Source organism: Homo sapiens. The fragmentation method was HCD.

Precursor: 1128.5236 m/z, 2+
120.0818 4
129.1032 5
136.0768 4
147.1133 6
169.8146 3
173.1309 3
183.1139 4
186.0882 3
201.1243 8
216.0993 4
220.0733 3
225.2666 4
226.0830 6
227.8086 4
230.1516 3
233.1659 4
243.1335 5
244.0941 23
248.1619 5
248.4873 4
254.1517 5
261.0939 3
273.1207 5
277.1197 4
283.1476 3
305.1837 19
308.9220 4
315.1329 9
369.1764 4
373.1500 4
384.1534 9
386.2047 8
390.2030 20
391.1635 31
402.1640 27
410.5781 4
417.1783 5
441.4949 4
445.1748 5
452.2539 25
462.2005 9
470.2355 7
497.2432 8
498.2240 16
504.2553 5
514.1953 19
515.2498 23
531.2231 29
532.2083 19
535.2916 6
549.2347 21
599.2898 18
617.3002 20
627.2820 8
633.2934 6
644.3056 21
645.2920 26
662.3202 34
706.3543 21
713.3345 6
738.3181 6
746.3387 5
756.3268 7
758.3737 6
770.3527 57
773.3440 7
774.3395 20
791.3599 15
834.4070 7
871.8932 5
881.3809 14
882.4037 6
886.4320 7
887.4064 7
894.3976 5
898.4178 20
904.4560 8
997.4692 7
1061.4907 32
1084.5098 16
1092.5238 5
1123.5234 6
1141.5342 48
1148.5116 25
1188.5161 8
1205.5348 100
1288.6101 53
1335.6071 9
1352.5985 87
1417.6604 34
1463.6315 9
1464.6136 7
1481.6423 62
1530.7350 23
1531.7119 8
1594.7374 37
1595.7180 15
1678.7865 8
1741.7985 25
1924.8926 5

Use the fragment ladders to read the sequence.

The uncharged mass of the precursor at m/z 1128.5236 (2+) is 2255.033 Da.

The y-ion series, read from the C-terminus, with a start of 19.018 (water plus a proton):
y1 147.1133: +128.0955 = K
y2 248.1619: +101.0486 = T
y3 305.1837: +57.0218 = G
y4 452.2539: +147.0702 = F
y5 599.2898: +147.0359 = M(+15.99)
y6 713.3345: +114.0447 = N
y7 770.3527: +57.0182 = G
y8 898.4178: +128.0651 = Q
y9 1061.4907: +163.0729 = Y
y10 1148.5116: +87.0209 = S
y11 1205.5348: +57.0232 = G
y12 1352.5985: +147.0637 = F
y13 1481.6423: +129.0438 = E
y14 1594.7374: +113.0951 = L/I
y15 1741.7985: +147.0611 = F
Gap from the last y ion to MH+: 514.24 = a gap, not read here

For the b series, read from the N-terminus and start from a proton (1.007):
b2 201.1243: +200.1170 = a gap that fits L/I + S, or T + V (order open)
b4 386.2047: +185.0804 = a gap that fits A + N, or G + Q (order open)
b5 515.2498: +129.0451 = E
b6 662.3202: +147.0704 = F
b8 904.4560: +242.1358 = a gap that fits E + L/I, or K + N (order open)

What the steps support is <gap 200.1170><gap 185.0804>EFLEFGSYQGNM[+15.9949]FGTK; they leave the rest open. L stands for leucine or isoleucine, which have the same mass.

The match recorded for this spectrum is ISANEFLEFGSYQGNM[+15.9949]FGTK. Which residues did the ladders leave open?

200.1170 Da is IS, whose residues add up to 200.116.
185.0804 Da is AN, whose residues add up to 185.080.
The whole peptide comes to 2255.020 Da, against 2255.033 measured.

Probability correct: 99%
Ion assignments:
120.0818  immonium F
129.1032  y1-H2O
136.0768  immonium Y
147.1133  y1
173.1309  a2
183.1139  b2-H2O
186.0882  int. AN
201.1243  b2
216.0993  int. NE-CO
226.0830  int. NE-H2O
230.1516  y2-H2O
243.1335  int. LE
244.0941  int. NE
248.1619  y2
254.1517  b3-H2O
273.1207  int. SAN
277.1197  int. EF
305.1837  y3
315.1329  int. ANE
369.1764  b4-NH3
373.1500  int. NEF-H2O
386.2047  b4
390.2030  int. EFL
391.1635  int. NEF
402.1640  int. SANE
452.2539  y4
462.2005  int. ANEF
497.2432  b5-H2O
498.2240  b5-NH3
515.2498  b5
535.2916  y5-CH4SO
599.2898  y5
644.3056  b6-H2O
645.2920  b6-NH3
662.3202  b6
706.3543  y7-CH4SO
713.3345  y6
758.3737  b7-NH3
770.3527  y7
881.3809  y8-NH3
886.4320  b8-H2O
898.4178  y8
904.4560  b8
1061.4907  y9
1084.5098  y10-CH4SO
1141.5342  y11-CH4SO
1148.5116  y10
1188.5161  y11-NH3
1205.5348  y11
1288.6101  y12-CH4SO
1352.5985  y12
1463.6315  y13-H2O
1464.6136  y13-NH3
1481.6423  y13
1530.7350  y14-CH4SO
1594.7374  y14
1741.7985  y15